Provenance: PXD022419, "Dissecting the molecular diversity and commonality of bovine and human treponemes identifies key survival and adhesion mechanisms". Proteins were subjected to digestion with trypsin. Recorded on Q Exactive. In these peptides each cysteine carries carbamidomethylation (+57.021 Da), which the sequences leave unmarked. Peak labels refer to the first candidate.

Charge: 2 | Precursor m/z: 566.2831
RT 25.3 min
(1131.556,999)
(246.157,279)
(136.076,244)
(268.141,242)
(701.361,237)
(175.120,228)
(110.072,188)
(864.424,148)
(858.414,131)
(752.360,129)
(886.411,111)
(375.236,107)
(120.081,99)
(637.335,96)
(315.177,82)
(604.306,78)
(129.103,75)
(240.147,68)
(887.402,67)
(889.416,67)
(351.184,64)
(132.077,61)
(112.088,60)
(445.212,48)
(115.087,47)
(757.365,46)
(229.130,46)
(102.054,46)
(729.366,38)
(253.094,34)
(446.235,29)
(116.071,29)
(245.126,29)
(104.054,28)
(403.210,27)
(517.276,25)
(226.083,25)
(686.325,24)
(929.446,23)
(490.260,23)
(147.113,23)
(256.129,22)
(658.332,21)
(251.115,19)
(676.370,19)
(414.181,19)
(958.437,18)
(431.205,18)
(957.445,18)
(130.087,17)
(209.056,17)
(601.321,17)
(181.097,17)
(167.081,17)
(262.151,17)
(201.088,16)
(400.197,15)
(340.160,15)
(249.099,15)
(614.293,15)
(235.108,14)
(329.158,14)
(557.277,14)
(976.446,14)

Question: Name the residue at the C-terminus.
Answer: Arginine [R].

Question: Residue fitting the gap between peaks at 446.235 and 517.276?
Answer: With a residue mass of 71.037, alanine (A) matches the gap of 71.041.

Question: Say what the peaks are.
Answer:
y1 +R 175.120
y2 +A 246.157
y4 +AE 446.235
y5 +A 517.276
y6 +S 604.306
y7 +P 701.361
y7²⁺ 351.184
y8 +Y 864.424
b2 +(-17.03)-QR 268.141
b3 +Y 431.205
b6 +PSA 686.325
b7 +A 757.365
b8 +E 886.411
b9 +A 957.445
y2-NH3 229.130
b2-NH3 251.115
b3-NH3 414.181
a2 240.147
a3 403.210
a6 658.332
a7 729.366
a8 858.414
a9 929.446
prec-H2O²⁺ 557.277
prec 1131.556
int(AE) 201.088
int(PSA) 256.129
Imm-E 102.054
Imm-R-NH3 112.088
Imm-Y 136.076

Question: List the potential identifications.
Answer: (-17.03)-QRYPSAAEAR
Confidence: 99%
Another precursor seems to contribute: NQHDFDISR (2+), giving y2 262.151, y3 375.236, y4 490.260, y5 637.335, y6 752.360, y7 889.416